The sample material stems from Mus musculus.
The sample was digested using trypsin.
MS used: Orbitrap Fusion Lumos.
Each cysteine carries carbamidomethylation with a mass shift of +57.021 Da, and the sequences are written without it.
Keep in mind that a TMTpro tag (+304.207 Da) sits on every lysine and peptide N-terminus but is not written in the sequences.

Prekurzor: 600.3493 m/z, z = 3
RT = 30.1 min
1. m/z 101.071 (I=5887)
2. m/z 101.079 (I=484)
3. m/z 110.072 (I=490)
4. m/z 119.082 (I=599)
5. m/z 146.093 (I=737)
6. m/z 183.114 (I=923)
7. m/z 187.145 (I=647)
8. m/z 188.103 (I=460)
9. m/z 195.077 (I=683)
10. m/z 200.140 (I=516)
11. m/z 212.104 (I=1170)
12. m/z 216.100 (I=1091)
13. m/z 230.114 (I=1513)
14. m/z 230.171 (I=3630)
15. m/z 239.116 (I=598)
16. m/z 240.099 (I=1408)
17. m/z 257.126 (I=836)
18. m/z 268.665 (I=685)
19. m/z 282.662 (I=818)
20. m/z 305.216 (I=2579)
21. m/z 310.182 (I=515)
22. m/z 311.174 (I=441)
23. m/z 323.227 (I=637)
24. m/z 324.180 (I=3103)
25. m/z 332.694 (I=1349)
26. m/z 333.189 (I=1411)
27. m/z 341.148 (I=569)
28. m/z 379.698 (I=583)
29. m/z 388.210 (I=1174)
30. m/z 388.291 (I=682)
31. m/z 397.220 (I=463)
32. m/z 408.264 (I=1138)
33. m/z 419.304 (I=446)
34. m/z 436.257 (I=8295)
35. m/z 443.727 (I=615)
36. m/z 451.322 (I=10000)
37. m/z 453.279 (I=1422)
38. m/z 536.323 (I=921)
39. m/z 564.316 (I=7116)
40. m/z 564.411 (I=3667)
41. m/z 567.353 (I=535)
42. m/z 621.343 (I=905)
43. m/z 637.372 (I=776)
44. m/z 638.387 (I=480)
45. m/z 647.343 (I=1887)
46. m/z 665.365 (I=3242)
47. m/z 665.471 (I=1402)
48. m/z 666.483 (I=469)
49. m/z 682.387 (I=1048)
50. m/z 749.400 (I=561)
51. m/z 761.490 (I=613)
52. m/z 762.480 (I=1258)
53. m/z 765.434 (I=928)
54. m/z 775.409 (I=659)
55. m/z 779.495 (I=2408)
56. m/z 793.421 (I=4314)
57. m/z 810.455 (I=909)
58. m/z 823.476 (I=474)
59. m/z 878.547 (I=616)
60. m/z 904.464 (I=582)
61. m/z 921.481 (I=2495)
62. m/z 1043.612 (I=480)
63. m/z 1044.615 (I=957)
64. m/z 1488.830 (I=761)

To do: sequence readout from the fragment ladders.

The precursor at m/z 600.3493 with charge 3+ has a neutral mass of 1798.026 Da.

In the y series, reading runs from the C-terminus and begins at water plus a proton (19.018):
y1 451.322: +432.304 = K(+304.21)
y2 564.411: +113.089 = L/I
y4 779.495: +215.084 = tentatively N + T, or Q + S, order unknown
From the last y ion to the intact peptide (MH+): 1019.54 = a stretch that the mass alone does not identify

b ions in order from the N-terminus, measured from a proton (1.007):
b1 436.257: +435.250 = M with the terminal +304.21
b2 564.316: +128.059 = Q
b3 665.365: +101.049 = T
b4 793.421: +128.056 = Q
b5 921.481: +128.060 = Q

Given the precursor mass, the b ion at 921.481 and the y ion at 779.495 break bonds that are 99.06 apart: V

Together the steps give MQTQQV(215.084 Da)LK, with each open stretch written as its mass. L is written for L/I.

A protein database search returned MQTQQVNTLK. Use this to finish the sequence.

Gap 215.084 -> NT (215.091)
Its calculated mass is 1798.027 Da, and the precursor gives 1798.026.

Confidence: almost certain, 99%
Fragment matches: 451.322 -> y1; 564.411 -> y2; 779.495 -> y4; 436.257 -> b1; 564.316 -> b2; 665.365 -> b3; 793.421 -> b4; 921.481 -> b5; 761.490 -> y4-H2O; 762.480 -> y4-NH3; 647.343 -> b3-H2O; 775.409 -> b4-H2O; 904.464 -> b5-NH3; 408.264 -> a1; 536.323 -> a2; 637.372 -> a3; 188.103 -> NT-CO internal; 212.104 -> QT-H2O internal; 216.100 -> NT internal; 230.114 -> QT internal; 257.126 -> QQ internal; 101.071 -> imm. Q; 305.216 -> tag ion